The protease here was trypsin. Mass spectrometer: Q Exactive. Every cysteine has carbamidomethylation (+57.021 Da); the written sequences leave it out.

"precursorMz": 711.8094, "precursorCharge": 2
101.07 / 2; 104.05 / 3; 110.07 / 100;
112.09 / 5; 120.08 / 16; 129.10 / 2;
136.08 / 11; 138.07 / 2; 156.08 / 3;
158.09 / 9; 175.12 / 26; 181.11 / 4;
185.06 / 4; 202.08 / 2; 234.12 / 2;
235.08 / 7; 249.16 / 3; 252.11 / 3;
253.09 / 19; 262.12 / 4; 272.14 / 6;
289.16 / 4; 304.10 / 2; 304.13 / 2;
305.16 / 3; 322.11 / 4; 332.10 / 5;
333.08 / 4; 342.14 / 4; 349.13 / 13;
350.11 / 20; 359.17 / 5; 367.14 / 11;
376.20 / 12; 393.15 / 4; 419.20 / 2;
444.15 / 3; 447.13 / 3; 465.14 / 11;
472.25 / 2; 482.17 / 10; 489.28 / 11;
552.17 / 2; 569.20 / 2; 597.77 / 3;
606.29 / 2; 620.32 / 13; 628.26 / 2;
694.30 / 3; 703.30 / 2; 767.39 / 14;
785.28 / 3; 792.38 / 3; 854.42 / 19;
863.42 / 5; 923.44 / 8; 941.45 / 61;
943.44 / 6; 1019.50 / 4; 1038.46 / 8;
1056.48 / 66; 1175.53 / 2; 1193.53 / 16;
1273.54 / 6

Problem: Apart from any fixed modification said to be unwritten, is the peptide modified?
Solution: No.

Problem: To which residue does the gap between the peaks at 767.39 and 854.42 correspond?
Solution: Gap 87.03: serine (S), residue mass 87.03.

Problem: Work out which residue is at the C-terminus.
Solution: Arginine [R].

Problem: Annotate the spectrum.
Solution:
Imm-M 104.05
Imm-H 110.07
Imm-R-NH3 112.09
Imm-F 120.08
y1-NH3 158.09
y1 175.12
a2 202.08
int NH 252.11
int HD 253.09
y2-NH3 272.14
y2 289.16
b3-H2O 349.13
b3-NH3 350.11
y3-NH3 359.17
b3 367.14
y3 376.20
b7-H2O 2+ 393.15
y7-NH3 2+ 419.20
b4-NH3 465.14
y4-NH3 472.25
b4 482.17
y4 489.28
b5-NH3 552.17
b5 569.20
y5 620.32
p-NH3 2+ 703.30
y6 767.39
b7-H2O 785.28
y7 854.42
y8-H2O 923.44
y8 941.45
y9 1056.48
y10-H2O 1175.53
y10 1193.53

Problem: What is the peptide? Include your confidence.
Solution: DNHDSSFMLSNR [99%]

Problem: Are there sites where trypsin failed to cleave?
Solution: No site was missed.

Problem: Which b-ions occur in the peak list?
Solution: b3, b4 and b5.

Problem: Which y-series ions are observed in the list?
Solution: y1, y2, y3, y4, y5, y6, y7, y8, y9 and y10.